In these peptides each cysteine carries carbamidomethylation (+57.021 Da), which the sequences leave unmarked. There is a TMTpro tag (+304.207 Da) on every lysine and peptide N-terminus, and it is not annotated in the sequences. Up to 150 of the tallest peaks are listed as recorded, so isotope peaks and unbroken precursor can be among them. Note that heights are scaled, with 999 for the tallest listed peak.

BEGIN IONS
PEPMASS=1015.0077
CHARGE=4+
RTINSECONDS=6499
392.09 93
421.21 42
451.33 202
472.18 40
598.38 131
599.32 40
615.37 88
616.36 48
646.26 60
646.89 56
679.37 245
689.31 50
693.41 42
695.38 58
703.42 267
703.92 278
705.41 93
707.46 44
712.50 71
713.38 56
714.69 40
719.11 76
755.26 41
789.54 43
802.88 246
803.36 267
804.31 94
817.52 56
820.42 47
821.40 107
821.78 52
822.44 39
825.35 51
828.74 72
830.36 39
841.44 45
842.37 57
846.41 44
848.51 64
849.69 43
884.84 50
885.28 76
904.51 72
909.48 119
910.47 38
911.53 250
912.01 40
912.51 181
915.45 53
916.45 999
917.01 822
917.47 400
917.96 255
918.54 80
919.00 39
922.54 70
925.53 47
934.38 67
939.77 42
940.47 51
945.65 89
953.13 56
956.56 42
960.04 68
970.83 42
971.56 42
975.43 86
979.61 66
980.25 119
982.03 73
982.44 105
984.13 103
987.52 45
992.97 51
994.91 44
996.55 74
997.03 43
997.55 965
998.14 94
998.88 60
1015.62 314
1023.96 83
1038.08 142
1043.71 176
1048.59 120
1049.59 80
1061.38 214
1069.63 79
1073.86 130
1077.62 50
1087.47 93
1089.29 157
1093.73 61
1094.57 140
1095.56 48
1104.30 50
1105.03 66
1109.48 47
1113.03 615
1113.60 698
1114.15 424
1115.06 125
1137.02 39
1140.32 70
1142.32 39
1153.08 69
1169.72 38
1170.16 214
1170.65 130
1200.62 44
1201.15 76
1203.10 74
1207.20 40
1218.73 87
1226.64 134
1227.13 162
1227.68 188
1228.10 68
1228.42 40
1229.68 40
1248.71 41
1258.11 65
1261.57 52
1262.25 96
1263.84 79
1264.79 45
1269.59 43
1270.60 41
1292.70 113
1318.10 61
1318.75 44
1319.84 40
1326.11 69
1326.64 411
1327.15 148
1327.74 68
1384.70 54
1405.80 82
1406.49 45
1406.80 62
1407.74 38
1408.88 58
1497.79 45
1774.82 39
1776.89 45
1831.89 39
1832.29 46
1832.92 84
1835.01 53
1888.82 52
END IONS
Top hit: SAGTAELDDQIQANLPDEQVLSEEEIDENFK with an M+1 precursor
Confidence in the match: 0.50
Alternatives: SAGTAELDDQIQAN(+0.98)LPDEQVLSEEEIDENFK [0.20]; SAGTAELDDQIQ(+0.98)ANLPDEQVLSEEEIDENFK [0.10]; something else [0.20]
Precursor neutral mass: 4056.002 Da (M+1 peak)
Assigned peaks, taking the likeliest candidate:
b1+	392.09
y1+	451.33
y2+	598.38
y2+ isotope	599.32
b11++	703.42
y3+	712.50
b6+	821.40
y4+	841.44
b15++	916.45
b7+	934.38
y5+	956.56
y6+	1069.63
b18++	1087.47
y16++	1113.03
y17++	1169.72
y18++	1226.64
y19++	1262.25
b10+	1292.70
y20++	1326.64
b11+	1405.80
b15+	1831.89
y30++	1832.92

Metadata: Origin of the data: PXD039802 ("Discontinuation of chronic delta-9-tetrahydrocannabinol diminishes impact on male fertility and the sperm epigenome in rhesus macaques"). The sample was taken from Macaca mulatta. Experimental condition: run type: fraction series; material: seminal fluid; mixed conditions: pre-THC, moderate THC, heavy THC and post-discontinuation samples plus pooled reference. Digested with trypsin. Data were collected on Orbitrap Fusion. Fragments were measured at unit resolution, so match them within 0.5 m/z.